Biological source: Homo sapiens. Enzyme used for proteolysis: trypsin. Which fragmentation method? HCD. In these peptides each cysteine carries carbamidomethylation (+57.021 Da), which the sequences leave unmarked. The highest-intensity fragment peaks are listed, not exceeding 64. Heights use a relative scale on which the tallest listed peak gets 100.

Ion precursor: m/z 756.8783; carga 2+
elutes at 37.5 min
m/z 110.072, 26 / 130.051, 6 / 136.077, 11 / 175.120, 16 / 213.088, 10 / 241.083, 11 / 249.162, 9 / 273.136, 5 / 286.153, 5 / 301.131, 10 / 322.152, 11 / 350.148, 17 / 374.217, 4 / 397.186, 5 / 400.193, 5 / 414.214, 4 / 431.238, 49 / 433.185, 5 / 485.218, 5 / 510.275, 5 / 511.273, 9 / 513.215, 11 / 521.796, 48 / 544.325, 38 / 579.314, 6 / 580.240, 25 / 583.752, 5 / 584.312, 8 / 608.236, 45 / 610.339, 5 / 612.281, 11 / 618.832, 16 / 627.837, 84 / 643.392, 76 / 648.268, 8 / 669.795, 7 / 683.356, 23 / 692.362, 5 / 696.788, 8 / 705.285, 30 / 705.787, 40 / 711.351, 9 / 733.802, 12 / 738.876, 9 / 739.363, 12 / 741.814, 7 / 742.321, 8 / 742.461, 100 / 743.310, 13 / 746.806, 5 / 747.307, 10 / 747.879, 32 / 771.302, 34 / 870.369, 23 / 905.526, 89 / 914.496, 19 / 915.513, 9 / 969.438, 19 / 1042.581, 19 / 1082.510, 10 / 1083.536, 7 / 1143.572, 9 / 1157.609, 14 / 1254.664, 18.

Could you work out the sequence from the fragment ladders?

Precursor neutral mass is 1511.742 Da (m/z 756.8783, charge state 2+).

From a start of water plus a proton (19.018), the y ions read from the C-terminal end:
y1 175.120: +156.102 = R
y3 374.217: +199.097 = tentatively A + Q, order unknown
y4 431.238: +57.021 = G
y5 544.325: +113.087 = L/I
y6 643.392: +99.067 = V
y7 742.461: +99.069 = V
y8 905.526: +163.065 = Y
y9 1042.581: +137.055 = H
y10 1157.609: +115.028 = D
y11 1254.664: +97.055 = P
MH+ minus the last y ion: 258.09 = a mass that would fit E + E

b ladder, starting at 1.007 for a proton, read from the N-terminus:
b1 130.051: +129.044 = a mass that would fit E
b? 608.236: +478.185 = a gap of unknown composition
b? 771.302: +163.066 = Y
b? 870.369: +99.067 = V
b? 969.438: +99.069 = V

The complement of y 1254.664 lies 129.04 from b 130.051: E

Partial sequence: [129.044 Da]EPDHYVVLG[199.097 Da]R. L stands for leucine or isoleucine, which have the same mass.

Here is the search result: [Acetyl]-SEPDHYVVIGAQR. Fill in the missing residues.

129.044 = [Acetyl]-S (calculated 129.043)
199.097 = AQ (calculated 199.096)
Its calculated mass is 1511.737 Da, and the precursor gives 1511.742.

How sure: 0.99
Fragment assignments: y1 at 175.120; y3 at 374.217; y4 at 431.238; y5 at 544.325; y6 at 643.392; y7 at 742.461; y8 at 905.526; y9 at 1042.581; y9++ at 521.796; y10 at 1157.609; y10++ at 579.314; y11 at 1254.664; y11++ at 627.837; y12++ at 692.362; b1 at 130.051; b5 at 608.236; b6 at 771.302; b7 at 870.369; b8 at 969.438; b8++ at 485.218; y2-NH3 at 286.153; y4-NH3 at 414.214; y11-H2O++ at 618.832; y12-H2O++ at 683.356; b2-H2O at 241.083; a5 at 580.240; a6 at 743.310; precursor-H2O++ at 747.879; internal-PD at 213.088; internal-HY-CO at 273.136; internal-HY at 301.131; internal-PDH at 350.148; internal-PDHY at 513.215; internal-PDHYV at 612.281; internal-PDHYVV at 711.351; imm(H) at 110.072; imm(Y) at 136.077